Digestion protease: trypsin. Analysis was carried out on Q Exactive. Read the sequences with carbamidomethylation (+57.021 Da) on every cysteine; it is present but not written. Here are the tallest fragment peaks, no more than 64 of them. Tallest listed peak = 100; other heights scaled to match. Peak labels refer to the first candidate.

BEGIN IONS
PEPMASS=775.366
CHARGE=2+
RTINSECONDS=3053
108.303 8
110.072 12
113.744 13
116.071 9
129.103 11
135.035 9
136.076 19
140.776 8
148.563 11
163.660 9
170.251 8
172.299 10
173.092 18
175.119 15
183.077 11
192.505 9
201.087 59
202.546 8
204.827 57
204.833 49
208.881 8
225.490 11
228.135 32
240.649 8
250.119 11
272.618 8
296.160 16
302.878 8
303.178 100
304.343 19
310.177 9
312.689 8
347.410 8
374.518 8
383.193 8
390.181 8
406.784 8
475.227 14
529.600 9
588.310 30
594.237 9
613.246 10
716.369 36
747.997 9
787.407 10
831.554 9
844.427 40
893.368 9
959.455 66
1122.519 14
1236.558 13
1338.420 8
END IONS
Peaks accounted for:
175.119 y1+
303.178 y2+
475.227 y4+
588.310 y5+
716.369 y6+
787.407 y7+
844.427 y8+
959.455 y9+
1122.519 y10+
1236.558 y11+
201.087 b2+
183.077 b2-H2O+
296.160 b3-H2O+
173.092 a2+
228.135 int LN
136.076 Imm-Y
Likeliest peptide: EALNYDGAQLGDQR
Estimated confidence: secure, 99%
Calculated monoisotopic mass: 1548.7168 Da
Intensity explained: 54%
Neutral mass: 1548.717 Da
Order not shown by the fragments: E1-A2, G11-D12